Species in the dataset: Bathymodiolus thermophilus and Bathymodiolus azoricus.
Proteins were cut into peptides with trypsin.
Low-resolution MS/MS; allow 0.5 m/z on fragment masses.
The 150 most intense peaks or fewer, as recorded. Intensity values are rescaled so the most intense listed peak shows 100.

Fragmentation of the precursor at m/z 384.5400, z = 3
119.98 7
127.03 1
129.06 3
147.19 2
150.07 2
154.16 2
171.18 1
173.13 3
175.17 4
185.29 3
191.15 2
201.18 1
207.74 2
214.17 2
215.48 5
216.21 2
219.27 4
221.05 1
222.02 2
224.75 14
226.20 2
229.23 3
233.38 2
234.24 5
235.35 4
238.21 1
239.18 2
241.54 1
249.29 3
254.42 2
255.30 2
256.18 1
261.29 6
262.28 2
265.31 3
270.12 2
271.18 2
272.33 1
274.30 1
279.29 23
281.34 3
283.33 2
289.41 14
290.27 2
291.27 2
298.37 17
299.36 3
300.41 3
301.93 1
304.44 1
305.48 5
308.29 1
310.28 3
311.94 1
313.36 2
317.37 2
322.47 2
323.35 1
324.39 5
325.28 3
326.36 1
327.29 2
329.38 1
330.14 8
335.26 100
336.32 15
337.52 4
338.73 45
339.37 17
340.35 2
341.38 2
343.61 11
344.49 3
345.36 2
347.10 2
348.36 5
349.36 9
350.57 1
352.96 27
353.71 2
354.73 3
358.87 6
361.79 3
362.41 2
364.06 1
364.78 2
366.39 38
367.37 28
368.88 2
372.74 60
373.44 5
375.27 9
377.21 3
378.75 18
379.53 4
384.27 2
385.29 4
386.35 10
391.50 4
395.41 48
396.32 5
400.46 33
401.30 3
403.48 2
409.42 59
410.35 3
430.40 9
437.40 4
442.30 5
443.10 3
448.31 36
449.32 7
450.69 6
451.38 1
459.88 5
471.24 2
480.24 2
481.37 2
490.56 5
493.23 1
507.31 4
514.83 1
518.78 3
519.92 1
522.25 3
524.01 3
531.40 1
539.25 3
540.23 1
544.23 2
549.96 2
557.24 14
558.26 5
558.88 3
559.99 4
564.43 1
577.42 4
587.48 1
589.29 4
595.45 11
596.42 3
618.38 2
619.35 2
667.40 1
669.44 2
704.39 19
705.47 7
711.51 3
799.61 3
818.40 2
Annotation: 234.24 y2+ +SK; 335.26 y3+ +T; 448.31 y4+ +L; 224.75 y4++; 595.45 y5+ +F; 298.37 y5++; 173.13 b2+ +DG; 442.30 b4+ +RL; 557.24 b5+ +D; 279.29 b5++; 704.39 b6+ +F; 352.96 b6++; 409.42 b7++ +L; 430.40 y4-H2O+; 289.41 y5-H2O++; 400.46 b7-H2O++; 378.75 precursor-H2O+++; 449.32 y4+ isotope; 558.26 b5+ isotope; 596.42 y5+ isotope; 705.47 b6+ isotope
Proposed sequence: DGRLDFLTSK
Conf.: 99%
Alternatives: none close
Mods: none
Precursor mass error: -0.1 ppm
Precursor neutral mass: 1150.598 Da